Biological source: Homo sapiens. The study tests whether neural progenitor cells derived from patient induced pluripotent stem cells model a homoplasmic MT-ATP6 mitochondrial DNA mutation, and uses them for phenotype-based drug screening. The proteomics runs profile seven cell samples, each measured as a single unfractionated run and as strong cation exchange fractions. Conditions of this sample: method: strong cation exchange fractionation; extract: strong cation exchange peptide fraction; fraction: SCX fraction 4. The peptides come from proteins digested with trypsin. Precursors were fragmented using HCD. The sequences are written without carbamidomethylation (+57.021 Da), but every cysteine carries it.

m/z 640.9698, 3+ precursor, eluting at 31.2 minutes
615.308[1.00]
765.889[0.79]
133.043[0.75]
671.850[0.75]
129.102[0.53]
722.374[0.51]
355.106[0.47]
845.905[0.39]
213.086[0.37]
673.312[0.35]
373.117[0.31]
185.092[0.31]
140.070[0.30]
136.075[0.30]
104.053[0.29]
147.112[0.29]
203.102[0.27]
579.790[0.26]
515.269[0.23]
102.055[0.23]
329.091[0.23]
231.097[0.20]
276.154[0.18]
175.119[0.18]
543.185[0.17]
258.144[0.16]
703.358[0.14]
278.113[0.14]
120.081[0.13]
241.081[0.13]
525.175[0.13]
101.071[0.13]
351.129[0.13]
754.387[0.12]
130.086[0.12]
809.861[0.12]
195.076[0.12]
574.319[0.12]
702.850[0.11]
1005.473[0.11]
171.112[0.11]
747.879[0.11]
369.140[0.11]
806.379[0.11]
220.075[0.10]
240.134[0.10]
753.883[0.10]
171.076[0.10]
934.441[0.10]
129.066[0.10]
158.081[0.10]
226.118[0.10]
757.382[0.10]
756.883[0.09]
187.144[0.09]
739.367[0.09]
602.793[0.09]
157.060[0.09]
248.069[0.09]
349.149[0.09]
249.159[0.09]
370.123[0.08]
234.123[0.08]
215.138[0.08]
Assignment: ETCSTLAESPRN(deam)GLQEK
Match probability: 0.95
Lower-ranked matches: none close
Elemental formula: C77H129N23O32S
Precursor mass error: -1.0 ppm
Bond coverage: 10 of 16
Protein: Enhancer of mRNA-decapping protein 4 (EDC4, Q6P2E9)
Residues: 836-852
Measured neutral mass: 1919.888 Da
Fragment ions:
615.308[1.00] y11++
765.889[0.79] y14++
133.043[0.75] imm(C(cam))
671.850[0.75] y12++
129.102[0.53] y1-H2O+
722.374[0.51] y13++
355.106[0.47] n/a
845.905[0.39] y15++
213.086[0.37] b2-H2O+
673.312[0.35] n/a
373.117[0.31] b3-H2O+
185.092[0.31] int. SP
140.070[0.30] n/a
136.075[0.30] n/a
104.053[0.29] n/a
147.112[0.29] y1+
203.102[0.27] a2+
579.790[0.26] y10++
515.269[0.23] y9++
102.055[0.23] a1+
329.091[0.23] n/a
231.097[0.20] b2+
276.154[0.18] y2+
175.119[0.18] n/a
543.185[0.17] n/a
258.144[0.16] y2-H2O+
703.358[0.14] n/a
278.113[0.14] n/a
120.081[0.13] n/a
241.081[0.13] n/a
525.175[0.13] n/a
101.071[0.13] imm(Q)
351.129[0.13] n/a
754.387[0.12] n/a
130.086[0.12] y1-NH3+
809.861[0.12] n/a
195.076[0.12] n/a
574.319[0.12] y5+
702.850[0.11] n/a
1005.473[0.11] n/a
171.112[0.11] int. GL
747.879[0.11] n/a
369.140[0.11] n/a
806.379[0.11] n/a
220.075[0.10] int. CS-CO
240.134[0.10] n/a
753.883[0.10] n/a
171.076[0.10] n/a
934.441[0.10] n/a
129.066[0.10] n/a
158.081[0.10] n/a
226.118[0.10] n/a
757.382[0.10] y14-NH3++
756.883[0.09] y14-H2O++
187.144[0.09] int. TL-CO
739.367[0.09] n/a
602.793[0.09] n/a
157.060[0.09] n/a
248.069[0.09] int. CS
349.149[0.09] n/a
249.159[0.09] n/a
370.123[0.08] n/a
234.123[0.08] n/a
215.138[0.08] int. TL